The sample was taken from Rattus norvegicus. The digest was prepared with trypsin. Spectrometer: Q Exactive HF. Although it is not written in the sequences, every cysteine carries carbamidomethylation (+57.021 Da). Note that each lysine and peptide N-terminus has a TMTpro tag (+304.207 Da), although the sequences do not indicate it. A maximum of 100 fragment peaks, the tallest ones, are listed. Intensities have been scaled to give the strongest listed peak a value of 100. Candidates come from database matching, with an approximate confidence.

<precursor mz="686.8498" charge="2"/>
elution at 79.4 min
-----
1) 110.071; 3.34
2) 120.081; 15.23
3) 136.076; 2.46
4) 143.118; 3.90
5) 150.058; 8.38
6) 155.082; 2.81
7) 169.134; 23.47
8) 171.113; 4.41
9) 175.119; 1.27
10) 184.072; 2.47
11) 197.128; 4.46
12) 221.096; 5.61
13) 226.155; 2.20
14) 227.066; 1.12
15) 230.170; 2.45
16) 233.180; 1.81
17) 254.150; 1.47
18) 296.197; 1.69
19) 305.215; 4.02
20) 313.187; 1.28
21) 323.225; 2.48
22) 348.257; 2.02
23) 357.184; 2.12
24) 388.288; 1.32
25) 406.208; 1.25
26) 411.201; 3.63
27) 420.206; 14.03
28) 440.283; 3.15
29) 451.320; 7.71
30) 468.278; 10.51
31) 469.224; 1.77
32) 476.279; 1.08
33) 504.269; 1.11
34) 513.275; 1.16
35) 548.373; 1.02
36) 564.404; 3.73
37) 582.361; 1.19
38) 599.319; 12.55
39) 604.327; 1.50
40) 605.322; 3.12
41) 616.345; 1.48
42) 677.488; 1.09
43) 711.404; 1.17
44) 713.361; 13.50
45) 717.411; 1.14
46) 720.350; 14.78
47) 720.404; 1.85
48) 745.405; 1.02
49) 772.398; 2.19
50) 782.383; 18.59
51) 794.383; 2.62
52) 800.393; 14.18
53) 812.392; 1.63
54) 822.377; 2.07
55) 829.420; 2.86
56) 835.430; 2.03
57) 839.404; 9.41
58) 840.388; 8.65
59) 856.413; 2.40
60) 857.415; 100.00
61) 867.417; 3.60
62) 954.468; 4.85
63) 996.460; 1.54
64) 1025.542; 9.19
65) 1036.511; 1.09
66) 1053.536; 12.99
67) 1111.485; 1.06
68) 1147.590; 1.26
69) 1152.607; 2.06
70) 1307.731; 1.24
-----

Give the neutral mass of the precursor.
Evaluating 2 × (m/z − 1.00728) gives 1371.685 Da.

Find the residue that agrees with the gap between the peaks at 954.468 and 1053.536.
They sit 99.068 apart, and that matches valine (V) (residue mass 99.068).

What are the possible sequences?
YMNSGPVVAM [very strong]

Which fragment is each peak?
{"136.076": "imm Y", "143.118": "int. VA-CO", "150.058": "y1", "155.082": "int. GP", "169.134": "int. PV-CO", "171.113": "int. VA", "197.128": "int. PV", "221.096": "y2", "254.150": "int. GPV", "296.197": "int. PVV", "305.215": "tag ion", "440.283": "a1", "468.278": "b1", "599.319": "b2", "713.361": "b3", "772.398": "a4", "782.383": "b4-H2O", "800.393": "b4", "829.420": "a5", "839.404": "b5-H2O", "840.388": "b5-NH3", "857.415": "b5", "954.468": "b6", "1025.542": "a7", "1036.511": "b7-NH3", "1053.536": "b7", "1152.607": "b8"}